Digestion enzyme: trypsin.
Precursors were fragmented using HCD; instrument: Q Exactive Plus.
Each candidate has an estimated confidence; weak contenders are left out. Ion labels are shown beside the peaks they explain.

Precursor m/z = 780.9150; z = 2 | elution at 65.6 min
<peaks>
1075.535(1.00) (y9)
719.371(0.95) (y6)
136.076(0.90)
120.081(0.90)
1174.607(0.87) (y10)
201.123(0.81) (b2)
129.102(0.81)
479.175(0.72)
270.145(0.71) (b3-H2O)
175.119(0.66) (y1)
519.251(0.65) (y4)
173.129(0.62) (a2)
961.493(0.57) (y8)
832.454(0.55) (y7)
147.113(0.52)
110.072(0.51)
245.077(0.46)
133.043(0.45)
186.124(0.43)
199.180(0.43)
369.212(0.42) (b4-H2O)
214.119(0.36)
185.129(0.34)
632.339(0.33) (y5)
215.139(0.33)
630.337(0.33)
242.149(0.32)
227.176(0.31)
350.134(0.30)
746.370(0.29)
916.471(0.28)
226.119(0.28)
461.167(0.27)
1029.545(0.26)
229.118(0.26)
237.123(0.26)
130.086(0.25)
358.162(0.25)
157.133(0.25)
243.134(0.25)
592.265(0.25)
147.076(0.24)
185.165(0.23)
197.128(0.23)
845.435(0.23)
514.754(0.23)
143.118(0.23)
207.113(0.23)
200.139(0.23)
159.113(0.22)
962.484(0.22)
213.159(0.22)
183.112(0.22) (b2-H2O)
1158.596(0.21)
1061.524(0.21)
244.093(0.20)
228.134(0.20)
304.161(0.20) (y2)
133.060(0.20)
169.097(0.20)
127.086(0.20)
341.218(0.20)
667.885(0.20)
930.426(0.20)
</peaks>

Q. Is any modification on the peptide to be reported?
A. No, none.

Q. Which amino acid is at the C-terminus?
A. Arginine, i.e. R.

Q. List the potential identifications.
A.
* LSSVVNELSISQER	99%

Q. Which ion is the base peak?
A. It is y9 at m/z 1075.535: the last 9 residues (NELSISQER), charge 1+.

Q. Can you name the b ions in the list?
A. b2.

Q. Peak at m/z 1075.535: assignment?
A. mz=1075.535; ion=y9; description=the last 9 residues (NELSISQER), charge 1+

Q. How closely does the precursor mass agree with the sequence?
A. Theory gives m/z 780.9150; the error is then 0.0 ppm.